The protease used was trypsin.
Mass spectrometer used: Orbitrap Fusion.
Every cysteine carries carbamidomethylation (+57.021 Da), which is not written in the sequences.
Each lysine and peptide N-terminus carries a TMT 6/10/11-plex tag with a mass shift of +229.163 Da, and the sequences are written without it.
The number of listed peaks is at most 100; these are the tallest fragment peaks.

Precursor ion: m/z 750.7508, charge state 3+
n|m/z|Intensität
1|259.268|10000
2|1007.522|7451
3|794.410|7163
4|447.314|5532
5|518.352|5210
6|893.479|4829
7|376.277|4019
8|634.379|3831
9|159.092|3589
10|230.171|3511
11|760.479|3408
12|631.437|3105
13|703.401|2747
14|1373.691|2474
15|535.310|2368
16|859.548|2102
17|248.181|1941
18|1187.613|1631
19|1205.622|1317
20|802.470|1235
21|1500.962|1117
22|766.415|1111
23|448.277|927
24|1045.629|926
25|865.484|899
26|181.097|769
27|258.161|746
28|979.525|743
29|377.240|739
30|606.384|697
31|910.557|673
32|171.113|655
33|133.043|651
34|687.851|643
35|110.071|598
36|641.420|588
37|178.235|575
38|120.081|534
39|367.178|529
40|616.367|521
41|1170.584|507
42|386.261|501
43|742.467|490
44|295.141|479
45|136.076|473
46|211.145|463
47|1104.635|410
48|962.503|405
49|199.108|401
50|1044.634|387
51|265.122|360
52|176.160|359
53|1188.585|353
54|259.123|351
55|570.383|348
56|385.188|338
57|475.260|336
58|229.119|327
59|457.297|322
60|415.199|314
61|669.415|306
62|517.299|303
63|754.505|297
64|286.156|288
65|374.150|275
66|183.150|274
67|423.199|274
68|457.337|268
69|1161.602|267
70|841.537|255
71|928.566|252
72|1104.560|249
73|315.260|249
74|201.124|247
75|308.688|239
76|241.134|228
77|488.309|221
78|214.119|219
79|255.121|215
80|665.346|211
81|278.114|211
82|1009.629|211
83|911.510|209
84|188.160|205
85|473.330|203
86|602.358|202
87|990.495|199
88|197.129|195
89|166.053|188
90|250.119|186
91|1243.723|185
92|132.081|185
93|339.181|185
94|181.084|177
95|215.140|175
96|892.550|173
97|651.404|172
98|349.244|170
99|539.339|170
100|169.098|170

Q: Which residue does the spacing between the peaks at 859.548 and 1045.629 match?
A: Observed 186.081, residue mass 186.079, matched to tryptophan (W).

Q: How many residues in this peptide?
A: The peptide is 16 residues long.

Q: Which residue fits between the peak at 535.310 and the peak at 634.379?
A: With a residue mass of 99.068, valine (V) matches the gap of 99.069.

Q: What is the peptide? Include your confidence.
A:
  FASVCVNPTWVELAAK - very high

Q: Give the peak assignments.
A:
120.081  F immonium
133.043  C(cam) immonium
159.092  W immonium
171.113  int. PT-28
181.097  int. PT-18
199.108  int. PT
201.124  int. VE-28
214.119  int. VN
229.119  int. VE
230.171  tag ion
258.161  int. WV-28
286.156  int. WV
349.244  a1
367.178  int. PTW-18
374.150  int. CVN
376.277  y1
377.240  b1
385.188  int. PTW
415.199  int. WVE
447.314  y2
448.277  b2
517.299  b3-18
518.352  y3
535.310  b3
606.384  a4
616.367  b4-18
631.437  y4
634.379  b4
742.467  y5-18
760.479  y5
766.415  a5
794.410  b5
841.537  y6-18
859.548  y6
865.484  a6
893.479  b6
979.525  a7
990.495  b7-17
1007.522  b7
1045.629  y7
1187.613  b9-18
1205.622  b9
1243.723  y9
1373.691  b10-18

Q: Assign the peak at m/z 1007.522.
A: Assignment for m/z 1007.522: b7, i.e. the first 7 residues (FASVCVN), charge 1+.

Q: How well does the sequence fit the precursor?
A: The theoretical value, m/z 750.7501, yields a relative error of +1.0 ppm.

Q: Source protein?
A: Deoxyribose-phosphate aldolase (deoC, P39121), residues 33 to 48.

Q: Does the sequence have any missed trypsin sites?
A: Zero.